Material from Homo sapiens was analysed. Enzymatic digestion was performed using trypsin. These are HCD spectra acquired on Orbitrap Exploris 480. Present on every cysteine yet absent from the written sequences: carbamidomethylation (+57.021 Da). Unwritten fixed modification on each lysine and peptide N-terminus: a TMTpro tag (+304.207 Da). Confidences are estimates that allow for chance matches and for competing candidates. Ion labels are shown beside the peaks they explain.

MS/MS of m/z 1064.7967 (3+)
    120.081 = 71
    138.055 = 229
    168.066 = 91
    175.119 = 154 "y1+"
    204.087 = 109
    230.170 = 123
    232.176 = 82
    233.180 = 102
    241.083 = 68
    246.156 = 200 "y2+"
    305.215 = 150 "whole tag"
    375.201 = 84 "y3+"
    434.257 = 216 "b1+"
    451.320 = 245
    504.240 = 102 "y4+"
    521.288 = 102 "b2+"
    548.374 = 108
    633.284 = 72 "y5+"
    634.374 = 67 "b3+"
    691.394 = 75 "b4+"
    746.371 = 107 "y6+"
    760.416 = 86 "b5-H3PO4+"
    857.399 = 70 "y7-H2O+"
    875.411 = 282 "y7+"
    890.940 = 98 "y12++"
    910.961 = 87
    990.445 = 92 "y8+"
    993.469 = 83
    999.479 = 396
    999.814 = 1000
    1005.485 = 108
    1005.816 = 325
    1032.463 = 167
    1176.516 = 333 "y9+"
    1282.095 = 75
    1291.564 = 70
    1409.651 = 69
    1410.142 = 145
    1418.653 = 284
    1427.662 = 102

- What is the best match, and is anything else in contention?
    ESLGS(+79.97)EEES(+79.97)GKDWDELEEEAR (near certain)

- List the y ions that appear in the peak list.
  y1, y2, y3, y4, y5, y6, y7, y8, y9 and y12.

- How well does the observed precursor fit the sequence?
  The calculated m/z equals 1064.7979; accordingly, the error equals -1.1 ppm.

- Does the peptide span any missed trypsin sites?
  The number of missed sites is 1: after K11.